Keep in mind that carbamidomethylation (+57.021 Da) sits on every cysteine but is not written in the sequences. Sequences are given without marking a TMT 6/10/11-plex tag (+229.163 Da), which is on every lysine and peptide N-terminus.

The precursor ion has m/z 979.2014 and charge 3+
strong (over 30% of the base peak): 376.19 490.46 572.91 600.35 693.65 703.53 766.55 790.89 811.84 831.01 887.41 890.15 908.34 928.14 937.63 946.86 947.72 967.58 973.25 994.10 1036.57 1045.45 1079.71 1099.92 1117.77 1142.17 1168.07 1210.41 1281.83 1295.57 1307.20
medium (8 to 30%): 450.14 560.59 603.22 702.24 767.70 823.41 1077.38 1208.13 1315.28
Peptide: LTQTSSTEQLNVLETETEVLNK, probability 90%
Chemical formula: C120[13C]8H217N29[15N]2O46
Calculated monoisotopic mass: 2934.5803 Da
Mass error: +0.7 ppm
Explained intensity: 27%
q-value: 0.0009
From protein: WD repeat-containing protein 44 (WDR44, Q5JSH3)
Position in protein: 157-178
Organism: Homo sapiens
Measured neutral mass: 2934.582 Da
Order taken from the database: L1-S6, T7-E8, Q9-V12, T15-E18
Ion assignments:
mz,ion
376.19,y1
490.46,y2
603.22,y3
702.24,y4
1045.45,y16(2+)
1077.38,b8
766.55,b12(2+)
823.41,b13(2+)
887.41,b14(2+)
1117.77,b18(2+)
973.25,precursor-18(3+)

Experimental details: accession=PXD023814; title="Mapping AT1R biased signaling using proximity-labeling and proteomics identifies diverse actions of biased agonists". The origin of the sample is Homo sapiens. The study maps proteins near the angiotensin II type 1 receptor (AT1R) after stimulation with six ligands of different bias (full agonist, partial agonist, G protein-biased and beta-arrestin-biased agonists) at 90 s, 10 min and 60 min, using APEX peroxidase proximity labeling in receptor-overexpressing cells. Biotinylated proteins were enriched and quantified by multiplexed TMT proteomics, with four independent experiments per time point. Sample conditions: material: cells (streptavidin-enriched proximity-labeled proteins); genotype: doxycycline-inducible AT1R-APEX overexpression; extract: biotin-streptavidin enrichment; method: TMT multiplexed labeling, Orbitrap. Enzyme used for proteolysis: trypsin. Precursor fragmentation: CID. Expect fragment mass errors of up to 0.5 m/z.